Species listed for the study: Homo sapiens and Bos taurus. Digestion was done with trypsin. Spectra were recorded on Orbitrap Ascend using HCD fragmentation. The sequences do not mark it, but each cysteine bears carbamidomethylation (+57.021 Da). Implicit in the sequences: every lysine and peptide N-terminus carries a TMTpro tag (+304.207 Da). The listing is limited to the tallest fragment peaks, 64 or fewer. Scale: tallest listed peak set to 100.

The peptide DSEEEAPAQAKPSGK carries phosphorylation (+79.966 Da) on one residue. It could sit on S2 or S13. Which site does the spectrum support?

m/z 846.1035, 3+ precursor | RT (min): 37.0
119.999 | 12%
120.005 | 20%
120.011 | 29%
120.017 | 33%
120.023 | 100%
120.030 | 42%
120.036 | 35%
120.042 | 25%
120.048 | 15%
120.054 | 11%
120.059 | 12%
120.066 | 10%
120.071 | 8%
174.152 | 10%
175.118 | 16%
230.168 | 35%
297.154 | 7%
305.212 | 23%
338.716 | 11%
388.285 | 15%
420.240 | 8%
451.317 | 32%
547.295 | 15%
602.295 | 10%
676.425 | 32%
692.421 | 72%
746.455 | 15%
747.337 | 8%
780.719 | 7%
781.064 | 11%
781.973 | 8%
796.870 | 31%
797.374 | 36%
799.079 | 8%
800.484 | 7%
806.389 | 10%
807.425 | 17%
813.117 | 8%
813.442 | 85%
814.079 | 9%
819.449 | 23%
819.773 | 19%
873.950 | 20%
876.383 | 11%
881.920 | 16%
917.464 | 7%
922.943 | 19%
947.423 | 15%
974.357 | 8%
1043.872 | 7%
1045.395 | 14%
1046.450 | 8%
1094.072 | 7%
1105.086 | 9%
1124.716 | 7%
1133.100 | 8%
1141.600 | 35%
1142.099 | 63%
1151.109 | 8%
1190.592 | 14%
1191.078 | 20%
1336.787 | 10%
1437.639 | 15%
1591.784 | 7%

The evidence from y4+ at 692.421, y9++ at 746.455 and b11++ at 922.943 fits S2 and not S13. The modification resides on S2; written in full, DS[+79.9663]EEEAPAQAKPSGK.

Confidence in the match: very strong
Fragment assignments: 813.442 -> precursor-H3PO4+++, 692.421 -> y4+, 451.317 -> y1+, 305.212 -> whole tag, 873.950 -> b11-H3PO4++, 922.943 -> b11++, 746.455 -> y9++, 947.423 -> b6-H3PO4+, 1045.395 -> b6+, 876.383 -> b5-H3PO4+, 781.973 -> y10++, 420.240 -> b1+, 974.357 -> b5+, 747.337 -> b4-H3PO4+, 297.154 -> internal PAQ, 800.484 -> internal PAQAK, 1124.716 -> y5+